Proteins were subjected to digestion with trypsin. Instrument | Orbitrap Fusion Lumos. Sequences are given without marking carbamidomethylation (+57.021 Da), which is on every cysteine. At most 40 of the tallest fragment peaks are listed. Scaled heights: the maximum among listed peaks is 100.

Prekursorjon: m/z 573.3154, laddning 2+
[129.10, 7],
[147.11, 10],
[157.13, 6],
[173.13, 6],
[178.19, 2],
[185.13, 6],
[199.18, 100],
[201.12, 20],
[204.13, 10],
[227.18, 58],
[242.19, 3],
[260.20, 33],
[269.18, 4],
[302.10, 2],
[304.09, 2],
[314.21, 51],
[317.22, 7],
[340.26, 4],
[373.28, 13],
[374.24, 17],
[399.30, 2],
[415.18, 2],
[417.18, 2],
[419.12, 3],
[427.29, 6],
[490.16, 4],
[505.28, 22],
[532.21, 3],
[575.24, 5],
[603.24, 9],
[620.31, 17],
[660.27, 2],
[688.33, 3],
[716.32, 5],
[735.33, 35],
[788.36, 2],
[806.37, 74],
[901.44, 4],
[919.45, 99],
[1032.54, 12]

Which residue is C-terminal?
It is lysine (K).

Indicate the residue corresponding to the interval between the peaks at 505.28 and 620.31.
The distance between the peaks is 115.03, which fits the residue mass of aspartate (D), 115.03.

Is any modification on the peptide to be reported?
The answer is no.

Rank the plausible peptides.
LLLADDMGLGK
Certainty: very strong, 99%

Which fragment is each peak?
129.10 y1-H2O, 147.11 y1, 157.13 internal-LA-CO, 185.13 internal-LA, 199.18 a2, 204.13 y2, 227.18 b2, 302.10 internal-ADD, 304.09 internal-DMG, 317.22 y3, 340.26 b3, 374.24 y4, 415.18 internal-LADD, 417.18 internal-DMGL, 419.12 internal-DDMG, 505.28 y5, 620.31 y6, 735.33 y7, 788.36 y8-H2O, 806.37 y8, 901.44 y9-H2O, 919.45 y9, 1032.54 y10

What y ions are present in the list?
y1, y2, y3, y4, y5, y6, y7, y8, y9 and y10.